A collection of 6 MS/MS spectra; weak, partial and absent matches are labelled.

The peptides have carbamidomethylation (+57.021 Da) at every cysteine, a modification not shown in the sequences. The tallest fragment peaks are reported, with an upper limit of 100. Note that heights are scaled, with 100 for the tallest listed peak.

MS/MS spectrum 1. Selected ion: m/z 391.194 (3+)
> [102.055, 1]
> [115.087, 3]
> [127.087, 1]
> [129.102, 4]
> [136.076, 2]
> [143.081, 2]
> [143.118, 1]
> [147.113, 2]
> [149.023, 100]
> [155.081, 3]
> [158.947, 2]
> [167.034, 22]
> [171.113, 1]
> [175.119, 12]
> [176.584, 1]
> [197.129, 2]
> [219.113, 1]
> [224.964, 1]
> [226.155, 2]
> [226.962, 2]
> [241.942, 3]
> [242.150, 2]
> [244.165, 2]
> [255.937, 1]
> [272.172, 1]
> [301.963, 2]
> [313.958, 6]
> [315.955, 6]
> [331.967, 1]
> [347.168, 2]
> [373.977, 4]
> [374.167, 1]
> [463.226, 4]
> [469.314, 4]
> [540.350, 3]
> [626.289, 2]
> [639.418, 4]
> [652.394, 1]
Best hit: KVDEAENNPR
Reliability: 60%
Identified fragments: 102.055 = imm(E), 175.119 = y1+, 272.172 = y2+

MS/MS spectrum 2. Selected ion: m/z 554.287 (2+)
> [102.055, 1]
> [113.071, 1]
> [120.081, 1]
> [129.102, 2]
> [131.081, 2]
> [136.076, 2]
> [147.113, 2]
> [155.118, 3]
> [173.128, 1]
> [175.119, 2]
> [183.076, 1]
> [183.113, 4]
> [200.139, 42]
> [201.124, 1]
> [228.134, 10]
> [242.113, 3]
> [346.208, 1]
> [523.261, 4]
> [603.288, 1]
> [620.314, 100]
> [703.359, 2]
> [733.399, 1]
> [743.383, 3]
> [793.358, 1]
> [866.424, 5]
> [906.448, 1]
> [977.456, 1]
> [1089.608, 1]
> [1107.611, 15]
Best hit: KEFEALDAGK
Reliability: 60%
Identified fragments: 102.055 = imm(E), 120.081 = imm(F), 129.102 = y1-H2O+, 147.113 = y1+, 703.359 = y7+

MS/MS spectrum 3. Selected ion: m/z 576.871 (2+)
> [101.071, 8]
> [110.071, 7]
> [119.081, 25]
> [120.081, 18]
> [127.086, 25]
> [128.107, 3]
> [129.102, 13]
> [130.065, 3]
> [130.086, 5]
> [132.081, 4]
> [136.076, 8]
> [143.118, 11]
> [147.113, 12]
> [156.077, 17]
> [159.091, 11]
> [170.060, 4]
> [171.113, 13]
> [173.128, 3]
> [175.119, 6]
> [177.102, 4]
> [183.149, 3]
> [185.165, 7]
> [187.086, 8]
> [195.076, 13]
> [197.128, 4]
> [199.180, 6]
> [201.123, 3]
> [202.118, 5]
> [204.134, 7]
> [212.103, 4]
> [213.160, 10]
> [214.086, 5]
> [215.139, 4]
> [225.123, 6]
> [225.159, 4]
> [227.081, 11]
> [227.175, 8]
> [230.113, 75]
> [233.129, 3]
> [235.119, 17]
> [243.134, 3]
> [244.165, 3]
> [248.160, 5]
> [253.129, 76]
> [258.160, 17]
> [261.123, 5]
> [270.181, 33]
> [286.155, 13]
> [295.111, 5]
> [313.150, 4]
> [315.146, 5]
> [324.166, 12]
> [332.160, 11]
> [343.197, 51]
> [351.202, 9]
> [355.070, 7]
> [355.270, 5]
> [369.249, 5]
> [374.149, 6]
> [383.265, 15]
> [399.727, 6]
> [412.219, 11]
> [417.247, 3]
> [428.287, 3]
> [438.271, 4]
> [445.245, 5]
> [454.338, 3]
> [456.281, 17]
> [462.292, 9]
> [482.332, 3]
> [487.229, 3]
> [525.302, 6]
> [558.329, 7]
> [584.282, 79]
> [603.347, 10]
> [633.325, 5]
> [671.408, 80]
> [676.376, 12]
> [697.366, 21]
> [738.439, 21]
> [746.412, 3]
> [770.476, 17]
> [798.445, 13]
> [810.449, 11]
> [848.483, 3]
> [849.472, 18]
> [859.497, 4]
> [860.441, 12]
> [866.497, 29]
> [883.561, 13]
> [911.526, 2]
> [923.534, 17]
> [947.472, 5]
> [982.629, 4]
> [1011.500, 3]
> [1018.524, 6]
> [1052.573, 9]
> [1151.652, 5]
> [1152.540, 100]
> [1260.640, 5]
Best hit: GIVLVPGSAVIK
Reliability: 90%
Identified fragments: 129.102 = y1-H2O+, 130.086 = y1-NH3+, 143.118 = a2+, 147.113 = y1+, 171.113 = b2+, 270.181 = b3+, 355.270 = a4+, 383.265 = b4+, 454.338 = a5+, 482.332 = b5+, 671.408 = y7+, 770.476 = y8+, 883.561 = y9+, 982.629 = y10+

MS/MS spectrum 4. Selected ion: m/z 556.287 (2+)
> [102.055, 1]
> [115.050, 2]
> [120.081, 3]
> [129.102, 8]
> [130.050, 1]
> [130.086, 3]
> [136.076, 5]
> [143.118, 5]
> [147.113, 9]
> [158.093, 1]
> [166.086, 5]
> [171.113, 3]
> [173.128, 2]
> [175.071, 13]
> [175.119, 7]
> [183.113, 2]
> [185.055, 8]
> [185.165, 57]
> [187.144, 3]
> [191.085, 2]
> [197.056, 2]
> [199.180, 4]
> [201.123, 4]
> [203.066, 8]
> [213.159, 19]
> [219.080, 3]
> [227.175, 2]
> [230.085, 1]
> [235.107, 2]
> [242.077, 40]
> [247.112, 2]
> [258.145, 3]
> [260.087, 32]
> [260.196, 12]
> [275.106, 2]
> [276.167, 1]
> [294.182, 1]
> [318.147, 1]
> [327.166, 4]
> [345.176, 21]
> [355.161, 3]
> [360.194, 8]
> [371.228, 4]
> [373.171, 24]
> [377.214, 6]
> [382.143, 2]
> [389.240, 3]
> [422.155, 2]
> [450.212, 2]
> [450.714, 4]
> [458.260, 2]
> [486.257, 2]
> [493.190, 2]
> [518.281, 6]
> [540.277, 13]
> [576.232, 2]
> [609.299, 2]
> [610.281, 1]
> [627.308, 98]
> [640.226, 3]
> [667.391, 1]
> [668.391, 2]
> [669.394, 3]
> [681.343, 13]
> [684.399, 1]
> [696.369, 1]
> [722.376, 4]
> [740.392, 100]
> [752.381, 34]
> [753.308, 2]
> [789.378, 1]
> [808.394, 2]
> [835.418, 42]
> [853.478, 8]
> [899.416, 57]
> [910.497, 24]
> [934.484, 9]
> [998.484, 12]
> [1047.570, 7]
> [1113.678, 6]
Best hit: LVM(ox)AYEELK
Reliability: 75%
Identified fragments: 102.055 = imm(E), 129.102 = y1-H2O+, 130.086 = y1-NH3+, 136.076 = imm(Y), 147.113 = y1+, 185.165 = a2+, 213.159 = b2+, 260.196 = y2+, 318.147 = internal VM(ox)A, 360.194 = b3+, 371.228 = y3-H2O+, 382.143 = internal M(ox)AY, 389.240 = y3+, 422.155 = internal YEE, 450.212 = y7++, 493.190 = internal AYEE, 518.281 = y4+, 681.343 = y5+, 752.381 = y6+, 835.418 = y7-CH4SO+, 899.416 = y7+, 934.484 = y8-CH4SO+, 998.484 = y8+

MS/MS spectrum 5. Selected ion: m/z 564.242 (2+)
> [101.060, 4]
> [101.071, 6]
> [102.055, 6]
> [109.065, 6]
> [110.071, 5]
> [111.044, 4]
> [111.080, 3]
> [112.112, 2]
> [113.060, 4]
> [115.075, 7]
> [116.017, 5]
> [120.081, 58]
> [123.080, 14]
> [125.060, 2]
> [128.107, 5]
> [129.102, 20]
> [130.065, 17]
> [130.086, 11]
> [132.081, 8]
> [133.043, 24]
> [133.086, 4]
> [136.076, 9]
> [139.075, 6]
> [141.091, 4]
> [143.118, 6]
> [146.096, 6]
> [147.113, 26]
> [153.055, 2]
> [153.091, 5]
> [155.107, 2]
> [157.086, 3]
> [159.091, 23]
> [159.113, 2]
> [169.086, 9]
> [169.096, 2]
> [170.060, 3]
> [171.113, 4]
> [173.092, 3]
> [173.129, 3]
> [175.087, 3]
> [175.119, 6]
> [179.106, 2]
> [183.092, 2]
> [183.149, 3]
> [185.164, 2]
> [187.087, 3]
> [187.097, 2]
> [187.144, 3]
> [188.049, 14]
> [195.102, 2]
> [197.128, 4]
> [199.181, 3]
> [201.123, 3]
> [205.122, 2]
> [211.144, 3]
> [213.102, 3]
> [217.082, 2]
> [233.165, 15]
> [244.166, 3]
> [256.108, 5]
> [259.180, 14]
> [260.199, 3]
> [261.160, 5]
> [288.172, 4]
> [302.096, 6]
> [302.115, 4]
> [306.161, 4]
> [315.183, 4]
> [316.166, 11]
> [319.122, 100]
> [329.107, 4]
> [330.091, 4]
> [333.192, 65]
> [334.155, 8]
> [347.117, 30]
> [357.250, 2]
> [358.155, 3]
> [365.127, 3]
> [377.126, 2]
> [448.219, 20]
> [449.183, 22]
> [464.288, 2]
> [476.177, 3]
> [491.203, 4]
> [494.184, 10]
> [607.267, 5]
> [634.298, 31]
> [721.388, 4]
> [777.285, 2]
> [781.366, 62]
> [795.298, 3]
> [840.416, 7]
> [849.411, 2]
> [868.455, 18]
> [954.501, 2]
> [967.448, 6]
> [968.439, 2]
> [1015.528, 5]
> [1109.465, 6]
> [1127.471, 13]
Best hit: CWFWDWK
Reliability: 99%
Identified fragments: 120.081 = imm(F), 129.102 = y1-H2O+, 130.086 = y1-NH3+, 133.043 = a1+, 147.113 = y1+, 159.091 = imm(W), 302.115 = internal WD, 306.161 = internal WF-CO, 315.183 = y2-H2O+, 316.166 = y2-NH3+, 319.122 = a2+, 329.107 = b2-H2O+, 333.192 = y2+, 334.155 = internal WF, 347.117 = b2+, 448.219 = y3+, 449.183 = internal FWD, 476.177 = b3-H2O+, 494.184 = b3+, 634.298 = y4+, 777.285 = b5-H2O+, 781.366 = y5+, 795.298 = b5+, 967.448 = y6+, 1127.471 = precursor+

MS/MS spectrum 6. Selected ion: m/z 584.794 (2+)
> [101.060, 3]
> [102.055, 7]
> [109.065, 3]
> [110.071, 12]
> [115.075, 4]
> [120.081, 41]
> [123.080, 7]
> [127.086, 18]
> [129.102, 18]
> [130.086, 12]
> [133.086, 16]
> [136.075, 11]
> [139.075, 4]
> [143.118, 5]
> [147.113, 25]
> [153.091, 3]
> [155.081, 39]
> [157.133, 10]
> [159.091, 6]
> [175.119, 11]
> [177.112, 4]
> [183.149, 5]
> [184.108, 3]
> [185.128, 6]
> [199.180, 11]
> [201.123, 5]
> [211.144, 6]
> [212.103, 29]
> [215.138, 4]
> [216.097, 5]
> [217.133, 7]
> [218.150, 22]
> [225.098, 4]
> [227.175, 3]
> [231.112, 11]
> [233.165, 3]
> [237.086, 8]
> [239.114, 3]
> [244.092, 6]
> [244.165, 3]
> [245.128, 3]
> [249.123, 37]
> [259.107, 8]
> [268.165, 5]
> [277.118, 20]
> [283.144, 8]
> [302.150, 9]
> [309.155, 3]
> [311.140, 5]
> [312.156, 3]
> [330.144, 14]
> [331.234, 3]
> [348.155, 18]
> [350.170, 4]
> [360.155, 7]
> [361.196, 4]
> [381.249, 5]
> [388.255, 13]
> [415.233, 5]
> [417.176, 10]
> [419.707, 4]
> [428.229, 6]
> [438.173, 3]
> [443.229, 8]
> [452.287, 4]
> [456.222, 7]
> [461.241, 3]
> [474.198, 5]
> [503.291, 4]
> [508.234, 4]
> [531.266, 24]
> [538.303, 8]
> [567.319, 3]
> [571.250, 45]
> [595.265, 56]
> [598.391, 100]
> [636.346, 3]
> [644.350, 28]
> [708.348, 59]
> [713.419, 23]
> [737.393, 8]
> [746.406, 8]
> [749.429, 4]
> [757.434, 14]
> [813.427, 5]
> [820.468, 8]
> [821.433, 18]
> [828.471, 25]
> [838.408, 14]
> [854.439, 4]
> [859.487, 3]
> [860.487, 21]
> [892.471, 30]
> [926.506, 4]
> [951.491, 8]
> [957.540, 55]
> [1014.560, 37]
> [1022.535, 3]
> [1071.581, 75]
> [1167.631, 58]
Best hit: EFALISM(ox)WR
Reliability: 99%
Identified fragments: 102.055 = a1+, 120.081 = imm(F), 159.091 = imm(W), 175.119 = y1+, 249.123 = a2+, 259.107 = b2-H2O+, 277.118 = b2+, 330.144 = b3-H2O+, 348.155 = b3+, 361.196 = y2+, 443.229 = b4-H2O+, 461.241 = b4+, 508.234 = y3+, 531.266 = y4-CH4SO+, 595.265 = y4+, 644.350 = y5-CH4SO+, 708.348 = y5+, 757.434 = y6-CH4SO+, 821.433 = y6+, 828.471 = y7-CH4SO+, 892.471 = y7+

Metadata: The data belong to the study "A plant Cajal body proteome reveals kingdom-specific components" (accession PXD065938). Species sampled: Nicotiana benthamiana. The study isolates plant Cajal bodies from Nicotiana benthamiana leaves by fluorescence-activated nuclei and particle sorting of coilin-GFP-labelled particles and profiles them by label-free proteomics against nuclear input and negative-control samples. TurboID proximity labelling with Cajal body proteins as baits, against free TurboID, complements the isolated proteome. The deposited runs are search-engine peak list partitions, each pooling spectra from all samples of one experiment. The digesting enzyme was trypsin. Processing: isotope clusters collapsed and converted to charge 1; other peaks left as measured.